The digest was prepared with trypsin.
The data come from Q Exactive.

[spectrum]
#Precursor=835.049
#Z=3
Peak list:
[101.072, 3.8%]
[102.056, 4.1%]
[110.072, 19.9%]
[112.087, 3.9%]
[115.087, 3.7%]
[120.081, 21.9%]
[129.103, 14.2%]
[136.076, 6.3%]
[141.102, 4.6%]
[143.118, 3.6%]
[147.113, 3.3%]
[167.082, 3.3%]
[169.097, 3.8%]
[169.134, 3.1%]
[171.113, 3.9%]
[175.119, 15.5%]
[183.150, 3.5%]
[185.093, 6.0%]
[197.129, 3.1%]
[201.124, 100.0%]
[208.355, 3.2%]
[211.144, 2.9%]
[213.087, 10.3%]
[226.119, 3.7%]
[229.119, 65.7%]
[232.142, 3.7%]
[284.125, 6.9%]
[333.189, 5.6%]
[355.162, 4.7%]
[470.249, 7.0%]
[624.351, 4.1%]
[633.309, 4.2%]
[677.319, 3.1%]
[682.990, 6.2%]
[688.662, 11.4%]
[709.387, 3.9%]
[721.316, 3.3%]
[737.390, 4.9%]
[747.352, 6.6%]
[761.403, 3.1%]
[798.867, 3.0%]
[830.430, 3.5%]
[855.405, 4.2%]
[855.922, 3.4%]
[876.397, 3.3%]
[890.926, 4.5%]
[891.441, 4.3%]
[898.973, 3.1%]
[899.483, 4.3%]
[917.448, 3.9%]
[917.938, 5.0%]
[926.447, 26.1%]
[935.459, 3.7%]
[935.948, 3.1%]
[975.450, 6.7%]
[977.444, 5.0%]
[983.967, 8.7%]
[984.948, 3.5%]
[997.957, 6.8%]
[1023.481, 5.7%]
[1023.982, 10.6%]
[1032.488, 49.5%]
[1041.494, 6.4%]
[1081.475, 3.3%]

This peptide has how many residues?
Its length is 21 residues.

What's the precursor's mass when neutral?
2502.125 Da = 3 × (m/z − 1.00728).

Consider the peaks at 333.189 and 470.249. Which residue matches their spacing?
The interval measures 137.060 and matches histidine (H), residue mass 137.059.

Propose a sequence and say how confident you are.
DIIPDAAIRHS[+79.9663]QETENYHTGR
Probability: 98%
Competing matches: none in contention

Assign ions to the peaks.
imm. Q (101.07), imm. E (102.06), imm. H (110.07), imm. R-NH3 (112.09), imm. Y (136.08), y1 (175.12), internal-IP-CO (183.15), internal-PD-CO (185.09), a2 (201.12), internal-IP (211.14), internal-PD (213.09), b2 (229.12), y2 (232.14), internal-PDA (284.13), y3 (333.19), internal-PDAA (355.16), y4 (470.25), internal-PDAAIR (624.35), y5 (633.31), y18³⁺ (721.32), y6 (747.35), y13-H3PO4²⁺ (798.87), y14-H3PO4²⁺ (855.41), y7 (876.40), y15-H3PO4²⁺ (890.93), y16-H3PO4²⁺ (926.45), y8 (977.44), y17-H3PO4²⁺ (983.97), y18-H3PO4²⁺ (1032.49), y18²⁺ (1081.48)